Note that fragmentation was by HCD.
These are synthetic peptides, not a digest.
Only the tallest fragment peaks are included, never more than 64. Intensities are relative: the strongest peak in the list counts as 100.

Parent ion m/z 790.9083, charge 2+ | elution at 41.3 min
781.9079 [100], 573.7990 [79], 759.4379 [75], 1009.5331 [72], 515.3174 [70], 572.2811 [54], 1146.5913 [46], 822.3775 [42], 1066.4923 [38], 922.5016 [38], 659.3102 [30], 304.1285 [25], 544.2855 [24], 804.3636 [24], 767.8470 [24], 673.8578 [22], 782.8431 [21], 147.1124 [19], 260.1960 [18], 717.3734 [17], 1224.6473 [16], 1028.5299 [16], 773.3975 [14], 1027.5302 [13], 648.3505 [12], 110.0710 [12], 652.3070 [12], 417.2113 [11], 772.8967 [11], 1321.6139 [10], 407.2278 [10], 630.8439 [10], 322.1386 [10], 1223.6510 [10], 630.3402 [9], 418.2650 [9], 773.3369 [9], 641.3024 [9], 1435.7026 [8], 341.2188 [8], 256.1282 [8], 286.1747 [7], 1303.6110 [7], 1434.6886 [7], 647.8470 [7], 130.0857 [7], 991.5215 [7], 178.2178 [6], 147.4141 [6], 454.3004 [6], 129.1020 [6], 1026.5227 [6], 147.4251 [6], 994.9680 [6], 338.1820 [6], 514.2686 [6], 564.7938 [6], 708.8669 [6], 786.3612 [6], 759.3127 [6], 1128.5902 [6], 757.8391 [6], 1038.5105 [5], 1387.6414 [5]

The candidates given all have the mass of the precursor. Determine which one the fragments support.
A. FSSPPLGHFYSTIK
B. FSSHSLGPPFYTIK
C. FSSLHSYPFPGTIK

Chosen: C (FSSLHSYPFPGTIK). A count of matched b and y ions gives 8 for A, 10 for B and 19 for C.

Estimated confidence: high
Annotation: imm H 110.0710 | y1-H2O 129.1020 | y1-NH3 130.0857 | y1 147.1124 | internal PGT 256.1282 | y2 260.1960 | b3-H2O 304.1285 | b3 322.1386 | internal SLH 338.1820 | b4-H2O 417.2113 | y4 418.2650 | y5 515.3174 | a5 544.2855 | y10-H2O²⁺ 564.7938 | b5 572.2811 | y10²⁺ 573.7990 | y11²⁺ 630.3402 | y11²⁺+i 630.8439 | b6-H2O 641.3024 | b12-H2O²⁺ 652.3070 | b6 659.3102 | y12²⁺ 673.8578 | y13²⁺ 717.3734 | y7 759.4379 | p-H2O²⁺ 781.9079 | b7-H2O 804.3636 | b7 822.3775 | y8 922.5016 | y9-H2O 991.5215 | y9 1009.5331 | b9 1066.4923 | y10-H2O 1128.5902 | y10 1146.5913 | b12-H2O 1303.6110 | b12 1321.6139 | b13 1434.6886 | b13+i 1435.7026